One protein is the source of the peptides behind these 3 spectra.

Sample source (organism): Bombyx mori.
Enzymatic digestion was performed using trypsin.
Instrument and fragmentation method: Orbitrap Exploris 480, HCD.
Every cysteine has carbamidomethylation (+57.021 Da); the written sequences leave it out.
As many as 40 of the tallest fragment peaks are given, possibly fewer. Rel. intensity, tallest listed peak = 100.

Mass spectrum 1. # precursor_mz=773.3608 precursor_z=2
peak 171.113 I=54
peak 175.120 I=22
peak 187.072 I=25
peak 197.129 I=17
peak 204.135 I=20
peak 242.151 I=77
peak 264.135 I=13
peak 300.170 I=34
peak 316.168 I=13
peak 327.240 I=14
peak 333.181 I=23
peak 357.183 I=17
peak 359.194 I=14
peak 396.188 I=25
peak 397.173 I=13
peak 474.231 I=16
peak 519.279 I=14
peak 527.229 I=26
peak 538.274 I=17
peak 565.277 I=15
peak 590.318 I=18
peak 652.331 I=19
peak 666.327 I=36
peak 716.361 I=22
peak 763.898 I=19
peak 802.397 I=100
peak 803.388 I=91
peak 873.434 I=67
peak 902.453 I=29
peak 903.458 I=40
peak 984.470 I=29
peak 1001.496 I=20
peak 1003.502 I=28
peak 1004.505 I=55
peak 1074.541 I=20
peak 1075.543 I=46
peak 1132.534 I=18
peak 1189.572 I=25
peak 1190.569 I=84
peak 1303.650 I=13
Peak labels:
mz,ion
204.135,y2 +GK
333.181,y3 +E
519.279,y5 +SV
590.318,y6 +A
802.397,y8 +PD
873.434,y9 +A
1001.496,y10 +Q
1132.534,y11 +M
187.072,b2 +EG
984.470,y10-NH3
396.188,b4-H2O
397.173,b4-NH3
527.229,b5-H2O
Proposed peptides:
1) EGLNMQAPDASVEGK	90%
Likely interfering peptide: LGALDATVHTTMASR [z=2] - b2 171.113, y1 175.120, b3 242.151, y5 565.277, y6 666.327, y7 803.388, y8 902.453, y9 1003.502, y10 1074.541, y11 1189.572

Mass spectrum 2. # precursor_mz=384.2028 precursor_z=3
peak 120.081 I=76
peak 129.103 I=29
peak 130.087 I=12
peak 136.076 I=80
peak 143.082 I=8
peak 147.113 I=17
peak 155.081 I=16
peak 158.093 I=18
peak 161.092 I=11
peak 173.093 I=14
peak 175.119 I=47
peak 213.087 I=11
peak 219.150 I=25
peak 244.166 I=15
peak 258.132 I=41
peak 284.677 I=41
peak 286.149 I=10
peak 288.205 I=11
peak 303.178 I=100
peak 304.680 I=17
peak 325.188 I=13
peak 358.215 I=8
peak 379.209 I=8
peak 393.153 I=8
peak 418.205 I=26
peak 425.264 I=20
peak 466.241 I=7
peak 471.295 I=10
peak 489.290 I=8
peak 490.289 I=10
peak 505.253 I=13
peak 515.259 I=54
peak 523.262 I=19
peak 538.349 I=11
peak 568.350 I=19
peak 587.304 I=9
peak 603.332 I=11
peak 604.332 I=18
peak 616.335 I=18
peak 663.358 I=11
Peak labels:
mz,ion
175.119,y1 +R
303.178,y2 +Q
418.205,y3 +D
515.259,y4 +P
258.132,y4 2+
379.209,b3 +IQH
466.241,b4 +S
523.262,b5 +G
158.093,y1-NH3
286.149,y2-NH3
505.253,b5-H2O
Proposed peptides:
1) IQHSGLPDQR	99%

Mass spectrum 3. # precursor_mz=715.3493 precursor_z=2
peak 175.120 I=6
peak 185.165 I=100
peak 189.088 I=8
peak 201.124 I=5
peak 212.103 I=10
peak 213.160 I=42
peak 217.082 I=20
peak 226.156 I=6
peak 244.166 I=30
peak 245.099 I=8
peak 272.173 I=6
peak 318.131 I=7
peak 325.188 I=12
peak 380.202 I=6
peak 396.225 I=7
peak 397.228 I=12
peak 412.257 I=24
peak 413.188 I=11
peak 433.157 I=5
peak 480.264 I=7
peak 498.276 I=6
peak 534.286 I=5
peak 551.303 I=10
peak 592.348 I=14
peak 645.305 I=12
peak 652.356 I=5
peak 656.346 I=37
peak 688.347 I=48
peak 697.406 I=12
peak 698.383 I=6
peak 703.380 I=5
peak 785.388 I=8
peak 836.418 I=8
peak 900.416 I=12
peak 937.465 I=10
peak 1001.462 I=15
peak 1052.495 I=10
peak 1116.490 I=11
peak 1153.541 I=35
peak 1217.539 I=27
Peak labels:
mz,ion
244.166,y2 +PK
412.257,y4 +PA
656.346,y6 +PM(+15.99)
785.388,y7 +E
900.416,y8 +D
1001.462,y9 +T
1116.490,y10 +D
1217.539,y11 +T
213.160,b2 +LV
645.305,b6
226.156,y2-H2O
592.348,y6-CH4SO
836.418,y8-CH4SO
937.465,y9-CH4SO
1052.495,y10-CH4SO
1153.541,y11-CH4SO
185.165,a2
189.088,internal TD-CO
201.124,internal VT
217.082,internal TD
318.131,internal TDT
413.188,internal PM(+15.99)PA
433.157,internal TDTD
Proposed peptides:
1) LVTDTDEPM(+15.99)PAPK	99%

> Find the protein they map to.
SUMO-activating enzyme subunit (A0A8R1WL23).

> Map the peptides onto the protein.
IQHSGLPDQR (296-305), EGLNMQAPDASVEGK (465-479), LVTDTDEPMPAPK (536-548).

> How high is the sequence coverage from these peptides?
The covered part amounts to 38 of 608 residues (6%).